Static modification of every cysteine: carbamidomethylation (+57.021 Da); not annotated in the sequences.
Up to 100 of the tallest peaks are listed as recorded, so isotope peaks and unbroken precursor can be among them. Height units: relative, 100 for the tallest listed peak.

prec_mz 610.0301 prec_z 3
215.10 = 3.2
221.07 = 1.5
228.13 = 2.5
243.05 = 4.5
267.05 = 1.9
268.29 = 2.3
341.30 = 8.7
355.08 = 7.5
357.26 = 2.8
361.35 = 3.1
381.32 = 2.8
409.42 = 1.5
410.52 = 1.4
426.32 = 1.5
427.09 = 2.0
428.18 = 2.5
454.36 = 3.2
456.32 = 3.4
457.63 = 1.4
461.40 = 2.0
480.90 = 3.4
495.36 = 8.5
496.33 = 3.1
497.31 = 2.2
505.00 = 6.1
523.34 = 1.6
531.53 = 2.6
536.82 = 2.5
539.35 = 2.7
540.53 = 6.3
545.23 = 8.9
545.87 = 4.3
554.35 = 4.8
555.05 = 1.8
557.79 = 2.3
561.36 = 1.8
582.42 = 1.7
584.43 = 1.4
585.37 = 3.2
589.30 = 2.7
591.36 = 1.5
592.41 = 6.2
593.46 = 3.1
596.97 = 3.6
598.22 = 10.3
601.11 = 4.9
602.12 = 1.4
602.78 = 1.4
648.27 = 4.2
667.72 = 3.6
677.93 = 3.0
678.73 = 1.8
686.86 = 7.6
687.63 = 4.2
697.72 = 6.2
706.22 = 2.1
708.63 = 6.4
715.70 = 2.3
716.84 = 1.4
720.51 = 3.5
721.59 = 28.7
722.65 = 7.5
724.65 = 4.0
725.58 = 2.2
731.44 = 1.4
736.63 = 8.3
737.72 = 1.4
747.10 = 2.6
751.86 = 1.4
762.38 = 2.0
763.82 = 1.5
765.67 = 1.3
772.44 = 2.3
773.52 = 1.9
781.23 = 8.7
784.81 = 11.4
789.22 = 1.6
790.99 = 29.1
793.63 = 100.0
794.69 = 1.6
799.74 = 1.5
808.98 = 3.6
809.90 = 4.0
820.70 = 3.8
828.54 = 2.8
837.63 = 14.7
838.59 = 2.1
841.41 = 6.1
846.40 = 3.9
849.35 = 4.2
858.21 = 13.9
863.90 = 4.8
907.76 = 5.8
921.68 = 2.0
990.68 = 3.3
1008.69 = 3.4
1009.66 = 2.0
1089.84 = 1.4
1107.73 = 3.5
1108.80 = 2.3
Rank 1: IENVEK[+8.0142]AESVLINLLK[+8.0142]
Est. probability: 0.99
Other candidates: n/a
Modifications: a heavy SILAC label on K6 and a heavy SILAC label on K16
Theoretical neutral mass: 1827.0688 Da
Intensity explained: 44%
Protein: PhoH-like protein (phoH, A0A0H3KCZ9)
Order not fixed by the main ion series: K6-E8, V10-I12
Assignments: y14(2+) = 793.63, y6 or b6 = 721.59, b15(2+) = 837.63, y15(2+) = 858.21, y14-H2O(2+) = 784.81, b14(2+) = 781.23, y4 = 495.36, y13(2+) = 736.63, y8 = 907.76, y7 = 820.70, b4 = 456.32, b9 = 1008.69, b5 = 585.37, y4+i = 496.33, y3 = 381.32, b3 = 357.26, y2 = 268.29, b8 = 921.68, b9+i = 1009.66

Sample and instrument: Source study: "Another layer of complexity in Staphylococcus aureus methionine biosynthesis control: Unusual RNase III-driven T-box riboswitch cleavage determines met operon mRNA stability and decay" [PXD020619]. organism=Staphylococcus aureus subsp. aureus str. Newman. Cleaved with trypsin. The experiment used CID for fragmentation. Fragment m/z values are accurate only to about 0.5.